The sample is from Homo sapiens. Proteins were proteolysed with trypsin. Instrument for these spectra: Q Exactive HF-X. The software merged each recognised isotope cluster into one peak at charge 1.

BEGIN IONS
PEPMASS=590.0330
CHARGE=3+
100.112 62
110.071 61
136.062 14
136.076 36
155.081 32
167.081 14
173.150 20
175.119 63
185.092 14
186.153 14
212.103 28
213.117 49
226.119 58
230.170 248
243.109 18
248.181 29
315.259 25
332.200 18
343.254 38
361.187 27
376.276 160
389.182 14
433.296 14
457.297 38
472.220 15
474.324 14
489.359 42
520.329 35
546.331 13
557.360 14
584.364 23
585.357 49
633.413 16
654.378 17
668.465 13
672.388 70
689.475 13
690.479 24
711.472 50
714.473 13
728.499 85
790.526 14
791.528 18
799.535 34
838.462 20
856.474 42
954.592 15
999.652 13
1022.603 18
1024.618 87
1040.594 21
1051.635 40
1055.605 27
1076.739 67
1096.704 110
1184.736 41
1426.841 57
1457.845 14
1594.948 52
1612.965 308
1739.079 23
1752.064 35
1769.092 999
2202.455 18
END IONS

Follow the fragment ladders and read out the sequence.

The precursor's neutral mass is 1767.077 Da, given m/z 590.0330 and charge 3+.

Beginning at water plus a proton (19.018), read the y ions from the C-terminus:
y1 175.119: +156.101 = R
y 728.499: +553.380 = unidentified residues
y 799.535: +71.036 = A
y 999.652: +200.117 = possibly L/I + S, or T + V
y 1096.704: +97.052 = P
Last y ion to whole peptide (MH+): 671.38 = unidentified residues

b-ion ladder, read starting at the N-terminus, from a single proton (1.007):
b1 343.254: +342.247 = L/I with the terminal +229.16
b2 457.297: +114.043 = N
b3 585.357: +128.060 = Q
b4 672.388: +87.031 = S
b6 856.474: +184.086 = possibly P + S
b8 1040.594: +184.120 = possibly A + L/I

Across the two ladders, b 856.474 to the complement of y 999.652: 87.03 = S
Across the two ladders, b 856.474 to the complement of y 799.535: 113.08 = L/I

Sequence with mass gaps: (tmt)-LNQSPSLA[gap 553.380]R. L is written for L/I.

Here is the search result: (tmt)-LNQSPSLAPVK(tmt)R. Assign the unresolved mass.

PVK(tmt) accounts for the 553.380 gap (calc. 553.379).
Total: 1767.077 Da calculated, 1767.077 Da from the precursor.

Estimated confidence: firm, 99%
Ion assignments: [(175.119, "y1"), (230.170, "tag ion"), (315.259, "a1"), (343.254, "b1"), (457.297, "b2"), (557.360, "a3"), (585.357, "b3"), (654.378, "b4-H2O"), (672.388, "b4"), (711.472, "y4-NH3"), (728.499, "y4"), (799.535, "y5"), (838.462, "b6-H2O"), (856.474, "b6"), (999.652, "y7"), (1040.594, "b8"), (1096.704, "y8")]